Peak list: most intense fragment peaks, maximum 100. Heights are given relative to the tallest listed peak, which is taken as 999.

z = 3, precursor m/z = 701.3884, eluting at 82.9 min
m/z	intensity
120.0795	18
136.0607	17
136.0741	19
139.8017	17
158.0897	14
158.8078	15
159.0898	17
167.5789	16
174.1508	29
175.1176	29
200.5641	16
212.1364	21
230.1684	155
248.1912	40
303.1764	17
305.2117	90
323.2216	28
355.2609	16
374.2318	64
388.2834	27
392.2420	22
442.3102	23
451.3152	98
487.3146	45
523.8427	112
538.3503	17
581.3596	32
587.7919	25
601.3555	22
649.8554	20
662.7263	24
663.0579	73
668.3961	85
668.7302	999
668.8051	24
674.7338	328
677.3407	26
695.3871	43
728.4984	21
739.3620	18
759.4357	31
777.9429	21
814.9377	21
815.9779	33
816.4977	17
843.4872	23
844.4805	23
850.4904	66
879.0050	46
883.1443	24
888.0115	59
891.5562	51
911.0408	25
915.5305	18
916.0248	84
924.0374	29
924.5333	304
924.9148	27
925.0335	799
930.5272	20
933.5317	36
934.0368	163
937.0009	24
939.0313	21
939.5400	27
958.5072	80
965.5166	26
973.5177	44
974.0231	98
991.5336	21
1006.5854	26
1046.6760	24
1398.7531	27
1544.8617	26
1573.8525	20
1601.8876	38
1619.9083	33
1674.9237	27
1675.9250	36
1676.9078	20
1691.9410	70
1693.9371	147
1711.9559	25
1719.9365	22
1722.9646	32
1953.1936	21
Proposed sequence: (tmtpro)-S(ph)LNLEDYK(tmtpro)K(tmtpro), 0.99
Modified residues: a TMTpro tag on the N-terminus, phosphorylation on S1, a TMTpro tag on K8 and a TMTpro tag on K9
Formula: C73[13C]21H156N15[15N]6O29P
Error: -9.9 ppm
Bond coverage: 6 of 8
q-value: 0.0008
Neutral mass: 2101.143 Da
Order not shown by the fragments: N3-E5
Explained peaks: [(136.0741, "immonium Y"), (305.2117, "tag ion"), (442.3102, "y2++"), (451.3152, "y1+"), (487.3146, "b2-H3PO4+"), (523.8427, "y3++"), (581.3596, "y4++"), (601.3555, "b3-H3PO4+"), (668.7302, "precursor-H3PO4+++"), (695.3871, "precursor-H2O+++"), (759.4357, "y7++"), (815.9779, "y8++"), (843.4872, "b5-H3PO4+"), (958.5072, "b6-H3PO4+"), (1046.6760, "y3+")]

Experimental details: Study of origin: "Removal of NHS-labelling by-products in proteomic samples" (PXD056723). Species in the dataset: Homo sapiens and Bos taurus. Sample details: strain: Expi293; material: cell line tryptic peptides; treatment: pooled quench conditions; extract: phosphopeptide enriched (Zr IMAC); pooled channels: Tris, hydroxylamine, methylamine quench. Protein cleavage by trypsin. The spectra come from Orbitrap Ascend, and fragmentation was by HCD.